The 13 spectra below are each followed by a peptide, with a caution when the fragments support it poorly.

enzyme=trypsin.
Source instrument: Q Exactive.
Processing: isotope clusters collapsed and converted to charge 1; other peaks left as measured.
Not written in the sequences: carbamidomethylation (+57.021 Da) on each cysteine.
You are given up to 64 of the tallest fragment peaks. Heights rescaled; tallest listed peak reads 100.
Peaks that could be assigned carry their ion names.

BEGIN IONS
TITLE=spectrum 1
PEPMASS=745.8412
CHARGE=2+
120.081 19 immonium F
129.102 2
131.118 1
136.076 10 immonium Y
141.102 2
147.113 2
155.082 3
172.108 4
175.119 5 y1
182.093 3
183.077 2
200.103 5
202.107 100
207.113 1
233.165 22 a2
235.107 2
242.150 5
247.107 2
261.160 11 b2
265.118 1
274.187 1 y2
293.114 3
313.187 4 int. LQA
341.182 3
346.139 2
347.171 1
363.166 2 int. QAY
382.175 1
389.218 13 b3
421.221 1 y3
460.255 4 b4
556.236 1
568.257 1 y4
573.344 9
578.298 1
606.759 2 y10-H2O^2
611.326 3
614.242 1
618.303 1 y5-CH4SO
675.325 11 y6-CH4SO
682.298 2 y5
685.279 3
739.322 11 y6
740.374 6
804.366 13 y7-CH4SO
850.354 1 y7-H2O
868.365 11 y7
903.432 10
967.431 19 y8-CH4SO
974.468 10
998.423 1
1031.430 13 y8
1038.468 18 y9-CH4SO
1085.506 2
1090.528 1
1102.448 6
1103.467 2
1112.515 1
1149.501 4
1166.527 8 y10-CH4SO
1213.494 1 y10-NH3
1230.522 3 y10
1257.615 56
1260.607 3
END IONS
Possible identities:
1) FLQAYEGNM[Oxidation]M[Oxidation]VR - 0.99

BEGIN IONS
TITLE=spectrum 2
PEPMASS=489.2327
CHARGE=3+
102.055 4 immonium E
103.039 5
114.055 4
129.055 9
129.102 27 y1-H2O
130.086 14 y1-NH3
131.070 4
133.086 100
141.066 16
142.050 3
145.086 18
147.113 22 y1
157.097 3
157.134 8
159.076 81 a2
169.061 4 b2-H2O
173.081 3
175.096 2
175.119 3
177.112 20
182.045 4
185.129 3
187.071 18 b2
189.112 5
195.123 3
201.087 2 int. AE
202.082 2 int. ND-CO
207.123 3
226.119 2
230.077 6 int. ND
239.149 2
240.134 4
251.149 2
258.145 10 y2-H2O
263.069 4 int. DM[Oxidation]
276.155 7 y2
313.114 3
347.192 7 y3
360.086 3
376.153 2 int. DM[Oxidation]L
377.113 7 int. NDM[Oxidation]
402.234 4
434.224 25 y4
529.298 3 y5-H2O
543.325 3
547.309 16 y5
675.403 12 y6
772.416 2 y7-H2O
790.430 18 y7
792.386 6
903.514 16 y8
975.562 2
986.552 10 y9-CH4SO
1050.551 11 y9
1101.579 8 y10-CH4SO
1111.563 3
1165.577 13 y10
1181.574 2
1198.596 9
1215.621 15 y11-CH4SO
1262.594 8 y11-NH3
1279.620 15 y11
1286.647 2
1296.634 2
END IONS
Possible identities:
1) DANDM[Oxidation]LDKLSAEK - 0.99

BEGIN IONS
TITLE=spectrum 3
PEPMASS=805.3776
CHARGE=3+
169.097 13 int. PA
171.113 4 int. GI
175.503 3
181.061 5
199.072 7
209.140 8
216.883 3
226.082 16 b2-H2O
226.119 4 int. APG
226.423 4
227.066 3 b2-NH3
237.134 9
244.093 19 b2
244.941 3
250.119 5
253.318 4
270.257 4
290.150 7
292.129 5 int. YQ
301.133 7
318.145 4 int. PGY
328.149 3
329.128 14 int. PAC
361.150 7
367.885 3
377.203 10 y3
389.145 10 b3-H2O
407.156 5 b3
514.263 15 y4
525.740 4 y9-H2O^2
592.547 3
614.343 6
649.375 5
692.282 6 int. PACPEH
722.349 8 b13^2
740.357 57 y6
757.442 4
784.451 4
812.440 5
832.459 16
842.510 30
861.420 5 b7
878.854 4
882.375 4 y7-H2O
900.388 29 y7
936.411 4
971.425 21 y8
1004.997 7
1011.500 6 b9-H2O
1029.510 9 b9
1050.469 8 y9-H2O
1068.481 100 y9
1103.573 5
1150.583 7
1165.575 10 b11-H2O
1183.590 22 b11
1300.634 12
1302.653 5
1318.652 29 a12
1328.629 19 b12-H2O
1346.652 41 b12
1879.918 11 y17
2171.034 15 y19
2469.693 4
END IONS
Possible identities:
1) ENYQGIRPAPGYPACPEHTEK - 0.99

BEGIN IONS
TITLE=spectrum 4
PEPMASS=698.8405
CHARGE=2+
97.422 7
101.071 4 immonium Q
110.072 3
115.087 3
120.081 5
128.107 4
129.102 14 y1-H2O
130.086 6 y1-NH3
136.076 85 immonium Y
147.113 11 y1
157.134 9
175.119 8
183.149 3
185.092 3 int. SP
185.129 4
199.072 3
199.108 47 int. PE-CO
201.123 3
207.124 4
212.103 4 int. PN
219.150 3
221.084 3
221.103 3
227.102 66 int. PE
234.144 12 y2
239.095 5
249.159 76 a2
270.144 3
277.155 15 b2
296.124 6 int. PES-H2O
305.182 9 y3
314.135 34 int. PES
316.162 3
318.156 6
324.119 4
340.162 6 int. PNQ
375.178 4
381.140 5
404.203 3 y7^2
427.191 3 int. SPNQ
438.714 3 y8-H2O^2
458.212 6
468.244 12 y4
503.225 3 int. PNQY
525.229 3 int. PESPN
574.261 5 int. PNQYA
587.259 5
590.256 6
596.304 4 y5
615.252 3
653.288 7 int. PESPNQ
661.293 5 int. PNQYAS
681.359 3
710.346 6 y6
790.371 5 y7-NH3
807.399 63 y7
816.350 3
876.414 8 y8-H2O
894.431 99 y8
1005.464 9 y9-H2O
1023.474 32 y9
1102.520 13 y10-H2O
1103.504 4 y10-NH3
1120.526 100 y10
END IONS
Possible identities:
1) YLPESPNQYASK - 0.99

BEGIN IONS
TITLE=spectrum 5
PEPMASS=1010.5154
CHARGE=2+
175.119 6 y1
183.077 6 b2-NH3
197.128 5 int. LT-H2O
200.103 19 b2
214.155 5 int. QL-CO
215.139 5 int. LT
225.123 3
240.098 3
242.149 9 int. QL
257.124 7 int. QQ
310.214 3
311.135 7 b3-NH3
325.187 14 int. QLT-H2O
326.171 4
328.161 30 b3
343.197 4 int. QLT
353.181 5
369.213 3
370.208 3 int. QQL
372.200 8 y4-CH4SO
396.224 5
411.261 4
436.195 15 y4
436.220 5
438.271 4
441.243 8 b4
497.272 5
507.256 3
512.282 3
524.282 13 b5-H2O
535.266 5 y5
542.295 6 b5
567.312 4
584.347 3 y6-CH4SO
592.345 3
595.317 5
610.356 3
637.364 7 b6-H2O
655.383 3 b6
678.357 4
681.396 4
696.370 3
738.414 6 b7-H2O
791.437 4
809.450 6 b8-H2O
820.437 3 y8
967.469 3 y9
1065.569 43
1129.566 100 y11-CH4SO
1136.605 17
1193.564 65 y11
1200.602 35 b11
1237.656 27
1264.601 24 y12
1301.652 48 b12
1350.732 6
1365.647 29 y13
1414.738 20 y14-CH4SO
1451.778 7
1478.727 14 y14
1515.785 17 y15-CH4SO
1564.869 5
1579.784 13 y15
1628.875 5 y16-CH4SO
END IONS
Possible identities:
1) AQQLTLTAPEM[Oxidation]TALVGGM[Oxidation]R - 0.99

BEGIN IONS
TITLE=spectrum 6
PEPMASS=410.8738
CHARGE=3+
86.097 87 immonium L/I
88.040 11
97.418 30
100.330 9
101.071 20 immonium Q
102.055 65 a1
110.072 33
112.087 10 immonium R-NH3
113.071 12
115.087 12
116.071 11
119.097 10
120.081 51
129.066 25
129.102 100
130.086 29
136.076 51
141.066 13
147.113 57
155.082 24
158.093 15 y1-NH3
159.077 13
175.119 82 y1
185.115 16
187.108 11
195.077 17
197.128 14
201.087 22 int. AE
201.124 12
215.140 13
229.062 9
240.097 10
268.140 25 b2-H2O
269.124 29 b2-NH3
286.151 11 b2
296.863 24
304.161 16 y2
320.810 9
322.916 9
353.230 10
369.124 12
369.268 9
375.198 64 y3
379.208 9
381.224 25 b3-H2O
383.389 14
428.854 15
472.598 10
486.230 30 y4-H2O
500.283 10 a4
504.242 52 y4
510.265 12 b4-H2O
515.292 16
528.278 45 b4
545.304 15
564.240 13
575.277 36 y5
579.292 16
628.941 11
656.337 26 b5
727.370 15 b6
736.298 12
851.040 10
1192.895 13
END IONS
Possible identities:
1) ERLEQAEAER - 0.99

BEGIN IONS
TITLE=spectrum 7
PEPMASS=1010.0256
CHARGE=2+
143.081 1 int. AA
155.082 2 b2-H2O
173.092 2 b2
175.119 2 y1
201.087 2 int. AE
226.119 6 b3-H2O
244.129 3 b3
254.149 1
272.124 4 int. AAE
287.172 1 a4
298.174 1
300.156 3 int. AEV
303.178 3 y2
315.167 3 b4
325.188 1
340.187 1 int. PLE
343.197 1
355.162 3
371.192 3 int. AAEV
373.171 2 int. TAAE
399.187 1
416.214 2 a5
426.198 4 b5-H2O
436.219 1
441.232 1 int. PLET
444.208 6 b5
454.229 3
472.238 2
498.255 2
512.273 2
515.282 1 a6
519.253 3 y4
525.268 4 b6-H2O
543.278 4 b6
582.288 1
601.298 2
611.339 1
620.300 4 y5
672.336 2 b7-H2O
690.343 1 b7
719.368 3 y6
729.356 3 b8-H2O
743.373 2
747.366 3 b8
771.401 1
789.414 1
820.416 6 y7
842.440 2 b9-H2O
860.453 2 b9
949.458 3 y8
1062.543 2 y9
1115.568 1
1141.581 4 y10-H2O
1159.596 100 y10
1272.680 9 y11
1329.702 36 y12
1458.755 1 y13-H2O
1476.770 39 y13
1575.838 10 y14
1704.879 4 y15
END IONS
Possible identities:
1) ATAAEVFGLPLETVTSEQR - 0.99

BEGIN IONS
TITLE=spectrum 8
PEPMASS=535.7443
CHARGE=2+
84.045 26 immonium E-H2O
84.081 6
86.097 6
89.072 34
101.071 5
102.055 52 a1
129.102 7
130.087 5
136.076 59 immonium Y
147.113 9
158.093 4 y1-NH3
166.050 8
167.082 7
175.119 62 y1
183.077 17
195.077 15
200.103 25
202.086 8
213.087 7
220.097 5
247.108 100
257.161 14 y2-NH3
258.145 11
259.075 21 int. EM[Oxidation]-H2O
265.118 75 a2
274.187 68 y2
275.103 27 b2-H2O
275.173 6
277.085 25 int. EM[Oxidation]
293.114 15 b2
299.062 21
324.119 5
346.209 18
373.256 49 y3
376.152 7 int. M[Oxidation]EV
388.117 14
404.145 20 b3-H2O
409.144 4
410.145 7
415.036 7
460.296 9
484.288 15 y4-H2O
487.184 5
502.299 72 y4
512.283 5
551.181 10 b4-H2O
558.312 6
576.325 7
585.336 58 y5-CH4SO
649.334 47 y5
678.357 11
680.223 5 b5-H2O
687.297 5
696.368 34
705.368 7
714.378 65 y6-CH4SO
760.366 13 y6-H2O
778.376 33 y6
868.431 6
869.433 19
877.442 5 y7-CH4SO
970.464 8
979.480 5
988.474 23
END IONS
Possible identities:
1) EYEM[Oxidation]EVVR - 0.99

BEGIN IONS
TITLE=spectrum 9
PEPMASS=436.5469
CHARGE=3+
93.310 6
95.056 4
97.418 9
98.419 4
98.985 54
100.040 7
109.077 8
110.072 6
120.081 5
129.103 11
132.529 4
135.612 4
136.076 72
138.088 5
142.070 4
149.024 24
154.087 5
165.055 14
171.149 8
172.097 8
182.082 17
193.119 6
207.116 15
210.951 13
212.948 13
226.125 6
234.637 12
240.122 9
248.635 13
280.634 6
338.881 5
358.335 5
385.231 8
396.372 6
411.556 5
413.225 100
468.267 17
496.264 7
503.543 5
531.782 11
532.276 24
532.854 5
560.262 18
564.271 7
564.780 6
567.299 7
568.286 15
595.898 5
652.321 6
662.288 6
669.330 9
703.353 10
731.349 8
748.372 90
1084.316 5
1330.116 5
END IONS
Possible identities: no peptide assigned

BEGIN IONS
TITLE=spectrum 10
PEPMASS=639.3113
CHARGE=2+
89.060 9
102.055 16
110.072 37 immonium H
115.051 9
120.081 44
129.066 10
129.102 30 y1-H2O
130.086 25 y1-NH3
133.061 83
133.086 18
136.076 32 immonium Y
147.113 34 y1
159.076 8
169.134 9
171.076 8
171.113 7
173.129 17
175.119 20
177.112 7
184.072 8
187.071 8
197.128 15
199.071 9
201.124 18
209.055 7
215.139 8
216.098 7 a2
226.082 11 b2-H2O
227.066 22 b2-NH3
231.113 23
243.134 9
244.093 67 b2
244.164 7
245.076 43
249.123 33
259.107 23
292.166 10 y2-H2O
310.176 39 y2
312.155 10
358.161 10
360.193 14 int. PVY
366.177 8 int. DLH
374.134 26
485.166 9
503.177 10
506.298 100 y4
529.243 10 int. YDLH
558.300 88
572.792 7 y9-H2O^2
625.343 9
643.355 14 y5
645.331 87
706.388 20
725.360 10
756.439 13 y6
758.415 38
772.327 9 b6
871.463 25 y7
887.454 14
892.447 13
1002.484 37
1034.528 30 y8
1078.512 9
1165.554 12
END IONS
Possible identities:
1) DQYDLHPVYK - 0.99

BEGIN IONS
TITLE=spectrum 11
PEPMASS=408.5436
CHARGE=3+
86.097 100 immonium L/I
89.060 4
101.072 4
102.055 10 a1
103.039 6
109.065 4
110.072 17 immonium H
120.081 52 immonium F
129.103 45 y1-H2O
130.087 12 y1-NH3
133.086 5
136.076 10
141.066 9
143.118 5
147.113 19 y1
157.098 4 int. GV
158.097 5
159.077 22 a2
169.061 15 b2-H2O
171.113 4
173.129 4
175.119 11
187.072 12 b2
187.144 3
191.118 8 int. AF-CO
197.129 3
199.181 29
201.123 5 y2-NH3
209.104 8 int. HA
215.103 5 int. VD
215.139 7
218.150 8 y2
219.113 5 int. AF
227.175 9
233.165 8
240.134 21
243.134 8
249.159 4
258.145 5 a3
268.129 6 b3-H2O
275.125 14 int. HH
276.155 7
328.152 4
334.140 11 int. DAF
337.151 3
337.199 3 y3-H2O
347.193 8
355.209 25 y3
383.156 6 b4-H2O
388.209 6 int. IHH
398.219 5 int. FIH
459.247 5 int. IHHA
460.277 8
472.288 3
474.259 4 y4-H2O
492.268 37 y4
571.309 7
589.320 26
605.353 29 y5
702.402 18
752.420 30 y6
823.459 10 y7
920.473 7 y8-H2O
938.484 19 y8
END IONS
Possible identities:
1) EGVDAFIHHAK - 0.99

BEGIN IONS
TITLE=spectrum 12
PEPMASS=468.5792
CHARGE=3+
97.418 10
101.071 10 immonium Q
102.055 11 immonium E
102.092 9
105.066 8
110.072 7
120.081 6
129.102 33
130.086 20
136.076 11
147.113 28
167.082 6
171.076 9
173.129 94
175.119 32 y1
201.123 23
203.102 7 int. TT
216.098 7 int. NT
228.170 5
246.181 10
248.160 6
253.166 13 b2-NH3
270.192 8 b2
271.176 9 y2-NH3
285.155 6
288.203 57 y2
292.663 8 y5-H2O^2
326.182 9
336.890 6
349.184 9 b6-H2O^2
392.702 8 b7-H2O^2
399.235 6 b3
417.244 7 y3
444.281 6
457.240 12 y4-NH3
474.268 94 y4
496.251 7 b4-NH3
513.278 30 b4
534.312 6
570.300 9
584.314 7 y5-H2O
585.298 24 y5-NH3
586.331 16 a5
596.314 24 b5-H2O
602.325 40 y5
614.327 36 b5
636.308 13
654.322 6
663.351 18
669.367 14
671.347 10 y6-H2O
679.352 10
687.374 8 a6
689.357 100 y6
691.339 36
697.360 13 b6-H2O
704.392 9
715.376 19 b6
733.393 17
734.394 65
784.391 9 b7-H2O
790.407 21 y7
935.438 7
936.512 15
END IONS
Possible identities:
1) LRENTTSQGEIR - 0.99

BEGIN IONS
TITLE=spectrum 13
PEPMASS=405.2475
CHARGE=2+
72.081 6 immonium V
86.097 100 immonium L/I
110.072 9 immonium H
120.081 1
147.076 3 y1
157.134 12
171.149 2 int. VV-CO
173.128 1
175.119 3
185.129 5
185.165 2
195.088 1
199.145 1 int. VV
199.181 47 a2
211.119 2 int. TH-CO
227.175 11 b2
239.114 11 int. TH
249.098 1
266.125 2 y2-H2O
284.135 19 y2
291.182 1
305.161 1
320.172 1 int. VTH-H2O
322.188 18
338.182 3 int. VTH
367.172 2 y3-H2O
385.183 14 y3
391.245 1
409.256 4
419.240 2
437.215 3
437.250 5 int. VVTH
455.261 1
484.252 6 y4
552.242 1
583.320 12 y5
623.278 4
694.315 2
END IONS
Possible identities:
1) LIVVTHQ - 0.98